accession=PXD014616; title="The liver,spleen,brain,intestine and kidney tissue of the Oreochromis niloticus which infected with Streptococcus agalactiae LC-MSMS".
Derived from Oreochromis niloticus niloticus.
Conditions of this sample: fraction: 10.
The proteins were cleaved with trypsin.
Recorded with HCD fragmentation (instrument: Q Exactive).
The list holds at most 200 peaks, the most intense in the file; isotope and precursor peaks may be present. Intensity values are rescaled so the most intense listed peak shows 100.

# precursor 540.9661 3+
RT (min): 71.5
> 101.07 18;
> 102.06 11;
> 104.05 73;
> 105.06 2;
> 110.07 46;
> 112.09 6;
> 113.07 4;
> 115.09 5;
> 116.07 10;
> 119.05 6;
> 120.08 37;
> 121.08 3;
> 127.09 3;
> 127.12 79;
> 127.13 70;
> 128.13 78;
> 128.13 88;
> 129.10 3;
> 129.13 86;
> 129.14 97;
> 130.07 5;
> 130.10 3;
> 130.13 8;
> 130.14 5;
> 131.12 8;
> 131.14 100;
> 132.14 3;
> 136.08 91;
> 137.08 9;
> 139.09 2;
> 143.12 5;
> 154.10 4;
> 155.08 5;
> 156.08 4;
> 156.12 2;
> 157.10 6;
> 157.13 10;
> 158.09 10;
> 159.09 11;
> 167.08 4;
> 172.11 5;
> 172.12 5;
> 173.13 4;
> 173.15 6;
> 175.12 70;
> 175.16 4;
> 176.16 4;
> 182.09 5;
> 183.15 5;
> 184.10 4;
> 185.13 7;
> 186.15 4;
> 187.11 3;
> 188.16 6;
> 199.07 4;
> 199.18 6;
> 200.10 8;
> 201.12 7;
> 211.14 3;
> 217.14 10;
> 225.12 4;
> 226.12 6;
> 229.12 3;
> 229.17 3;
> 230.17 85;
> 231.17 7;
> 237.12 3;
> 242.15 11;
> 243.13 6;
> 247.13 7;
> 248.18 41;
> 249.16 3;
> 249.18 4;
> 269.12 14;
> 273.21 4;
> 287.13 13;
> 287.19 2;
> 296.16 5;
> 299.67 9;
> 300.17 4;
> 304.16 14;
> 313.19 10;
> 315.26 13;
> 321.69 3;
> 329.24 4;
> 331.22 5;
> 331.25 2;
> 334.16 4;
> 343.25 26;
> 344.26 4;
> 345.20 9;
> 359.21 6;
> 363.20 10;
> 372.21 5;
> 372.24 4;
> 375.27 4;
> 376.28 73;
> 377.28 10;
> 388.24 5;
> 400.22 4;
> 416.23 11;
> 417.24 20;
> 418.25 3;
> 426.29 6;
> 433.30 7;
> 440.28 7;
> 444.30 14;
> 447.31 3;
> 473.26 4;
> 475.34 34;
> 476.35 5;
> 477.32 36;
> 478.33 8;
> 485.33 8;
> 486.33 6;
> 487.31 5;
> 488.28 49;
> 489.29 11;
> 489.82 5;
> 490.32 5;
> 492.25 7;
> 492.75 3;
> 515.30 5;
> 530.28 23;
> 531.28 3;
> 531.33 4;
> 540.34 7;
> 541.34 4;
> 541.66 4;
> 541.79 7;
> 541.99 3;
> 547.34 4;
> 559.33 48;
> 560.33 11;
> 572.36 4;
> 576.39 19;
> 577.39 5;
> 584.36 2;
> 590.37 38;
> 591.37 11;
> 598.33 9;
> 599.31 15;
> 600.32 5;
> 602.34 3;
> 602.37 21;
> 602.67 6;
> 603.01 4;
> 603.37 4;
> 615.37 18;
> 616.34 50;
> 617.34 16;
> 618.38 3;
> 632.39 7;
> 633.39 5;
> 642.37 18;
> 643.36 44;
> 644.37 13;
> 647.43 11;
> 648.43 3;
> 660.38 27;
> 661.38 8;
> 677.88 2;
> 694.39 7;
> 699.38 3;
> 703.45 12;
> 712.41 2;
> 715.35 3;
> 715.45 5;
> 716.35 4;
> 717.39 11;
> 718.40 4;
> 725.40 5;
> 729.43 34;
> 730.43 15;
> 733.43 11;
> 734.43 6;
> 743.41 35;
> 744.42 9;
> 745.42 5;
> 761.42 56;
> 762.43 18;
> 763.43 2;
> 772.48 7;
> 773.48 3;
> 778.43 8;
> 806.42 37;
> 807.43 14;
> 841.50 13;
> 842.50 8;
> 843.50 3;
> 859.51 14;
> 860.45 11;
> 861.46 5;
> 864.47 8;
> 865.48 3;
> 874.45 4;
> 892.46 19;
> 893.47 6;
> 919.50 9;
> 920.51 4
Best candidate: [TMT6plex]-ITDTTMLQAIER
Confidence in the match: almost certain
Error: +0.6 ppm | Cleavages seen: 11 of 11 | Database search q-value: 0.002 | From protein: Coatomer subunit gamma (COPG2, I3K0F6) | Location: 190-201 | Species: Oreochromis niloticus | Precursor neutral mass: 1619.876 Da
Annotated peaks: 101.07 (Q immonium); 102.06 (E immonium); 104.05 (M immonium); 105.06 (M immonium M+1); 112.09 (R-NH3 immonium); 127.12 (reporter ion); 127.13 (reporter ion); 128.13 (reporter ion); 128.13 (reporter ion); 129.13 (reporter ion); 129.14 (reporter ion); 130.13 (reporter ion); 130.14 (reporter ion); 131.14 (reporter ion); 132.14 (reporter ion M+1); 158.09 (y1-NH3); 175.12 (y1); 230.17 (whole tag); 231.17 (whole tag M+1); 287.13 (y2-NH3); 299.67 (y5-H2O^2+); 300.17 (y5-H2O^2+ M+1); 304.16 (y2); 313.19 (int LQA); 315.26 (a1); 343.25 (b1); 344.26 (b1 M+1); 400.22 (y3-NH3); 417.24 (y3); 418.25 (y3 M+1); 426.29 (b2-H2O); 444.30 (b2); 488.28 (y4); 489.29 (y4 M+1); 531.33 (a3); 559.33 (b3); 560.33 (b3 M+1); 598.33 (y5-H2O); 599.31 (y5-NH3); 600.32 (y5-NH3 M+1); 616.34 (y5); 617.34 (y5 M+1); 642.37 (b4-H2O); 660.38 (b4); 661.38 (b4 M+1); 729.43 (y6); 730.43 (y6 M+1); 733.43 (a5); 734.43 (a5 M+1); 743.41 (b5-H2O); 744.42 (b5-H2O M+1); 745.42 (b5-H2O M+2); 761.42 (b5); 762.43 (b5 M+1); 763.43 (b5 M+2); 864.47 (a6); 865.48 (a6 M+1); 874.45 (b6-H2O); 892.46 (b6); 893.47 (b6 M+1)